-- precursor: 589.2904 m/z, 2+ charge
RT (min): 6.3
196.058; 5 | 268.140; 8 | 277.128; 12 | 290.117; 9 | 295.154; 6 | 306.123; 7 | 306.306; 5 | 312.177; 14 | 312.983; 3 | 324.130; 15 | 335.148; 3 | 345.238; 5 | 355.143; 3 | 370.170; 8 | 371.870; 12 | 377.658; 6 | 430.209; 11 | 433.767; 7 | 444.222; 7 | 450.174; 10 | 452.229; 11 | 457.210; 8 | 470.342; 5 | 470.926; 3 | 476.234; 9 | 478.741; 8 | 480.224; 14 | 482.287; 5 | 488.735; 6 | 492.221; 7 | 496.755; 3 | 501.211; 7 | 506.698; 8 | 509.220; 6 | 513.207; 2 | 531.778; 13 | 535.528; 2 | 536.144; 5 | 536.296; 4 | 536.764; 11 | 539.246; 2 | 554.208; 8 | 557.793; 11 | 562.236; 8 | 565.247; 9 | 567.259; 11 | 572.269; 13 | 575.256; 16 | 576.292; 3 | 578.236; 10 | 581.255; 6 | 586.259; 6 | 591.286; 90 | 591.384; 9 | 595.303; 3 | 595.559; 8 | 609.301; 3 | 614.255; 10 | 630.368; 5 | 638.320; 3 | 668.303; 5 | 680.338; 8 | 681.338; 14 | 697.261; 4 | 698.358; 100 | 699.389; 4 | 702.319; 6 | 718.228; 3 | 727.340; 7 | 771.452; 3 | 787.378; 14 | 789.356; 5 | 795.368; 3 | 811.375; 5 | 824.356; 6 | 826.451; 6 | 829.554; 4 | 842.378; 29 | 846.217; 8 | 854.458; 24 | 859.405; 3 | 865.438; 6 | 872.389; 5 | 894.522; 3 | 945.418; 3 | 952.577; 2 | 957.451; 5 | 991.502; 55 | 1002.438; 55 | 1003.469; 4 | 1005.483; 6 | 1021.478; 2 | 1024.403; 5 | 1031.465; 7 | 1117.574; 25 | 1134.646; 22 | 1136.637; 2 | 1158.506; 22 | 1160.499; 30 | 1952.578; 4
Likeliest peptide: DAHK[Formyl]SEVAHR
Confidence: probable, 90%
Also possible: none
Molecular formula: C48H76N18O17; Explained intensity: 29%; Bond coverage: 9 of 9; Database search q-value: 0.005; Observed mass: 1176.566 Da
Labelled peaks:
  295.154 y2-NH3
  306.123 b3-H2O
  312.177 y2
  324.130 b3
  452.229 a4
  480.224 b4
  482.287 y4
  531.778 y9++
  567.259 b5
  680.338 y6-H2O
  681.338 y6-NH3
  698.358 y6
  795.368 b7
  854.458 y7
  991.502 y8
  1003.469 b9

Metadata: Sampled organism(s): Homo sapiens. Protease for the digest: trypsin. Measured on maXis.